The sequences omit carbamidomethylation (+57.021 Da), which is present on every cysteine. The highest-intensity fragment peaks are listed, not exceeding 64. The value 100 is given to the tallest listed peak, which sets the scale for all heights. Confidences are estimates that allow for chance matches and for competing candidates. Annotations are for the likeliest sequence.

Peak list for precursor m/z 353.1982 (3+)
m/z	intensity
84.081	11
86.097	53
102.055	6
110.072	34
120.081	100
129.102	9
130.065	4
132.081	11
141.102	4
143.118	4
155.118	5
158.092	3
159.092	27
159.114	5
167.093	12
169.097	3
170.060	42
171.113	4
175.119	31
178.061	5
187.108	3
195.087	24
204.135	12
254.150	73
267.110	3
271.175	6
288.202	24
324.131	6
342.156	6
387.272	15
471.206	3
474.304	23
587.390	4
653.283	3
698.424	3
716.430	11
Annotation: 86.10 is imm. L/I, 102.06 is imm. E, 110.07 is imm. H, 120.08 is imm. F, 158.09 is y1-NH3, 159.11 is internal SV-CO, 167.09 is internal GH-CO, 169.10 is internal SV-H2O, 175.12 is y1, 187.11 is internal SV, 195.09 is internal GH, 267.11 is internal HE, 271.18 is y2-NH3, 288.20 is y2, 324.13 is internal GHE, 342.16 is b3, 387.27 is y3, 474.30 is y4, 587.39 is y5, 698.42 is y6-H2O, 716.43 is y6
Match: FGHELSVIR
Est. probability: 99%
Modifications: none
Elemental formula: C48H76N14O13
Mass error: +1.1 ppm
Matched intensity: 63%
Backbone bonds with an ion: 6 of 8
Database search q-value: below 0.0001
Order not shown by the fragments: F1-H3

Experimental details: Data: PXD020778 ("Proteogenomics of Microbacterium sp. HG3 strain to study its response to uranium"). The origin of the sample is Microbacterium sp. Sample details: strain: HG3. Digestion was done with trypsin. The mass spectrometer was Q Exactive HF.